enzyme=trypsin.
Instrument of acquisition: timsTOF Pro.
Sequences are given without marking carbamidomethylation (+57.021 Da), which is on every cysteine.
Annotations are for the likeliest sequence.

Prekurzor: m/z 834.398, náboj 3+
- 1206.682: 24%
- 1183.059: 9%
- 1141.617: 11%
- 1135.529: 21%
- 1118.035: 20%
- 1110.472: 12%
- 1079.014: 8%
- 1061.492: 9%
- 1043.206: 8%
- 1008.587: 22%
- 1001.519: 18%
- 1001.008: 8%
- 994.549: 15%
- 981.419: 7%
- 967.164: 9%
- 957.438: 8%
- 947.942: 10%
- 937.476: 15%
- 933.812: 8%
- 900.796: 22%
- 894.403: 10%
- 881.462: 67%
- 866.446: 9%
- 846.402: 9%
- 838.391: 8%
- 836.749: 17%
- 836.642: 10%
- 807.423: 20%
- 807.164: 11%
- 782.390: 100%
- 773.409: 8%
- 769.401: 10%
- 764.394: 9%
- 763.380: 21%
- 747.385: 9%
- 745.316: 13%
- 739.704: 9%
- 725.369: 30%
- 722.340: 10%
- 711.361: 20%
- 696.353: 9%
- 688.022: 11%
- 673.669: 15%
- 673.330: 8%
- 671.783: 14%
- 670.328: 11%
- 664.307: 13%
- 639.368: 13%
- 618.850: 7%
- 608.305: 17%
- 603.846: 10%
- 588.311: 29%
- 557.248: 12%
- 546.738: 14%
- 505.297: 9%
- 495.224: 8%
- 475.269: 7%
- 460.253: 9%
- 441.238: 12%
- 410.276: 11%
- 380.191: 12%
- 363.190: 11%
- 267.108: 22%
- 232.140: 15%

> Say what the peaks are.
232.140 y(2) | 267.108 b(2) | 363.190 y(6)^2 | 380.191 b(3) | 441.238 y(8)^2 | 460.253 y(4) | 495.224 b(4) | 546.738 b(10)-H2O^2 | 588.311 y(5) | 608.305 b(5) | 671.783 b(12)-H2O^2 | 696.353 y(12)^2 | 722.340 b(6) | 725.369 y(6) | 745.316 b(13)-H2O^2 | 764.394 y(7)-H2O | 782.390 y(7) | 881.462 y(8) | 894.403 b(8) | 957.438 b(17)^2 | 981.419 b(9) | 994.549 y(9) | 1061.492 y(19)^2 | 1110.472 b(10) | 1118.035 y(20)^2 | 1135.529 b(20)^2 | 1141.617 y(10)

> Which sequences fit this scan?
HEIDLNDGSEYSFIVGHQIDGR [confident, 99%]

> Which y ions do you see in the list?
y2, y4, y5, y6, y7, y8, y9, y10, y12, y19 and y20.

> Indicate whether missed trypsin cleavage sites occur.
No.

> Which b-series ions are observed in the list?
b2, b3, b4, b5, b6, b8, b9, b10, b17 and b20.

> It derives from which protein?
Fatty acid synthase (XAT740_LOCUS42574, A0A815WVP6, Adineta ricciae), residues 889 to 910.